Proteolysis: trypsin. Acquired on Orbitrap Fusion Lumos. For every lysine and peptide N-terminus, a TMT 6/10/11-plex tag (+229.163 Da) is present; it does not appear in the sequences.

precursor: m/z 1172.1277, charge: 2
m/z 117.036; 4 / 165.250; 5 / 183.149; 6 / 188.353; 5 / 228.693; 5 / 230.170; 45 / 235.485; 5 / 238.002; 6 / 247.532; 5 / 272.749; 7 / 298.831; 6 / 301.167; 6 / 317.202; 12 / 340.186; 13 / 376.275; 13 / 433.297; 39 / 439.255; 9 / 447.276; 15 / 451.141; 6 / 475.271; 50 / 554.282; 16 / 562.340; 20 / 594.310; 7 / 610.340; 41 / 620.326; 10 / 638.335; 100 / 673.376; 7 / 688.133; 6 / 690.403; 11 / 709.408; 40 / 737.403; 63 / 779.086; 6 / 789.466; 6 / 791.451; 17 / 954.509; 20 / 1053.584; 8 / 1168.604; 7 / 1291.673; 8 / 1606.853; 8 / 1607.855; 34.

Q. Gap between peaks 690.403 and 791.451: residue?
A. The gap amounts to 101.048; the matching residue is threonine (T) at residue mass 101.048.

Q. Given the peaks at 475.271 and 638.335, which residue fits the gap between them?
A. With a residue mass of 163.063, tyrosine (Y) matches the gap of 163.064.

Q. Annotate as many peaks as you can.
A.
- tag ion, 230.17
- b1, 317.20
- internal-PIE, 340.19
- y1, 376.28
- y2, 433.30
- internal-VPIE, 439.26
- a3, 447.28
- b3, 475.27
- internal-PIEVD, 554.28
- y3, 562.34
- a4, 610.34
- b4-H2O, 620.33
- b4, 638.34
- y4-NH3, 673.38
- y4, 690.40
- a5, 709.41
- b5, 737.40
- y5, 791.45
- y6, 954.51
- y7, 1053.58
- y8, 1168.60
- y12, 1606.85

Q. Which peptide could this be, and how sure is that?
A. SGTYVPIEVDVYTQEGK
Conf.: confident, 99%

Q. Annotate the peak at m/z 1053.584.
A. The peak at m/z 1053.584 belongs to y7, i.e. the last 7 residues (VYTQEGK), charge 1+.

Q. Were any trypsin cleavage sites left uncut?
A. There are none.

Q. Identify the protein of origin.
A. Gamma-glutamylcyclotransferase (GGCT, A0A8C0Q547), residues 102 to 118.

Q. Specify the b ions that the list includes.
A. b1, b3, b4 and b5.